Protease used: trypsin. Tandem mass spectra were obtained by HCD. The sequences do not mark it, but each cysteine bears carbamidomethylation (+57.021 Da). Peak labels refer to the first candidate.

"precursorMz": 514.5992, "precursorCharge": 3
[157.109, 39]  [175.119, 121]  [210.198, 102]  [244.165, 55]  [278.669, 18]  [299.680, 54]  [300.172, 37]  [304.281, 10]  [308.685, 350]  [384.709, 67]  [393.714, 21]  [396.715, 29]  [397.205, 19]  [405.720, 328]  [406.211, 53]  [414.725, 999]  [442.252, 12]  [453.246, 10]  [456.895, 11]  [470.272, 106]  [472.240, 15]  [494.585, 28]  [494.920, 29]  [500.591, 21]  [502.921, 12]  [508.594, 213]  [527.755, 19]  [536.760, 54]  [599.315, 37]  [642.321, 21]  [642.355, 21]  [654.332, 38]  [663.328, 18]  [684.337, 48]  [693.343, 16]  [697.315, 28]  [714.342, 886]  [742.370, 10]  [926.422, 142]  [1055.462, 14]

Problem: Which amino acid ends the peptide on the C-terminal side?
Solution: Arginine, R.

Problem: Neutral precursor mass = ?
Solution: 1540.776 Da, i.e. (m/z − 1.00728) × 3.

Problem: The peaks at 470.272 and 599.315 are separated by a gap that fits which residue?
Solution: Peak-to-peak difference 129.043; matches glutamate (E), residue mass 129.043.

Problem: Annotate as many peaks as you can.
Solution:
y1-H2O+	157.109
y1+	175.119
y3++	244.165
y4-H2O++	299.680
y4-NH3++	300.172
y4++	308.685
y6-H2O++	405.720
y6-NH3++	406.211
y6++	414.725
ERR internal	442.252
b4-NH3+	453.246
b4+	470.272
y7++	472.240
precursor-H2O+++	508.594
y8-H2O++	527.755
y8++	536.760
b5+	599.315
PDERR internal	654.332
b11++	684.337
y11++	693.343
b6-NH3+	697.315
b6+	714.342
b8+	926.422
b9+	1055.462

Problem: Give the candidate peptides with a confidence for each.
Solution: RVVDEDPDERRR, 99%

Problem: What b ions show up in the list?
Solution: b4, b5, b6, b8, b9 and b11.

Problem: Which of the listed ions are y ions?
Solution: y1, y3, y4, y6, y7, y8 and y11.

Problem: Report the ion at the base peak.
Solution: Ion y6++ is the peak at m/z 414.725: the last 6 residues (PDERRR), charge 2+.